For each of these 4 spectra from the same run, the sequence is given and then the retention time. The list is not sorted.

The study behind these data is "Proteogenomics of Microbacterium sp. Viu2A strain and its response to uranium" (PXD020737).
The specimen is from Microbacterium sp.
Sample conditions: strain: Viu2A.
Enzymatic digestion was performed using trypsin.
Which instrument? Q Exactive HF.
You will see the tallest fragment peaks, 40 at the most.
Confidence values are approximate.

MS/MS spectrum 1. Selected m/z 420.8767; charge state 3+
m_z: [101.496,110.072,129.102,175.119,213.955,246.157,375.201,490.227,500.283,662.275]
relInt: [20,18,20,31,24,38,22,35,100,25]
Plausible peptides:
1. LRTEVGDDEAR (99%)
Assigned peaks: y1+ at 175.119, y2+ at 246.157, y3+ at 375.201, y4+ at 490.227, y6+ at 662.275, b4+ at 500.283
RT (min): 18.3

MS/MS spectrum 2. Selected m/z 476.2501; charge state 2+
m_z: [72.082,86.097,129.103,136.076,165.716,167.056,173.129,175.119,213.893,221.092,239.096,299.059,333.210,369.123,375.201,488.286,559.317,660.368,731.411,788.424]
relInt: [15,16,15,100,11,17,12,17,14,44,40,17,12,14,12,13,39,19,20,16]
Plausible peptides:
1. YGATALAER (99%)
Assigned peaks: y1+ at 175.119, y3+ at 375.201, y4+ at 488.286, y5+ at 559.317, y6+ at 660.368, y7+ at 731.411, y8+ at 788.424, b2+ at 221.092, immonium L/I at 86.097, immonium Y at 136.076
RT (min): 31.8

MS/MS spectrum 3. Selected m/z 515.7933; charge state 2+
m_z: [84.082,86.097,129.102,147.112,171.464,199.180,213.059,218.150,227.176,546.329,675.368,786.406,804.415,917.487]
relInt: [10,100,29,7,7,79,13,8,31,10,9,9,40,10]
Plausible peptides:
1. LLEEAEKAK (99%)
Assigned peaks: y1+ at 147.112, y2+ at 218.150, y5+ at 546.329, y6+ at 675.368, y7+ at 804.415, y8+ at 917.487, b2+ at 227.176, y1-H2O+ at 129.102, y7-H2O+ at 786.406, a2+ at 199.180, immonium K-NH3 at 84.082, immonium L/I at 86.097
RT (min): 20.2

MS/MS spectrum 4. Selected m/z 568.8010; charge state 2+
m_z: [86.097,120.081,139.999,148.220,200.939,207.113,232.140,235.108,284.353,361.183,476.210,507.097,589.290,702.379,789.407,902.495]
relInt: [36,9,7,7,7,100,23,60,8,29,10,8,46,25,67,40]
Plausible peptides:
1. SFLSILDEGR (99%)
Assigned peaks: y2+ at 232.140, y3+ at 361.183, y4+ at 476.210, y5+ at 589.290, y6+ at 702.379, y7+ at 789.407, y8+ at 902.495, b2+ at 235.108, a2+ at 207.113, immonium L/I at 86.097, immonium F at 120.081
RT (min): 101.4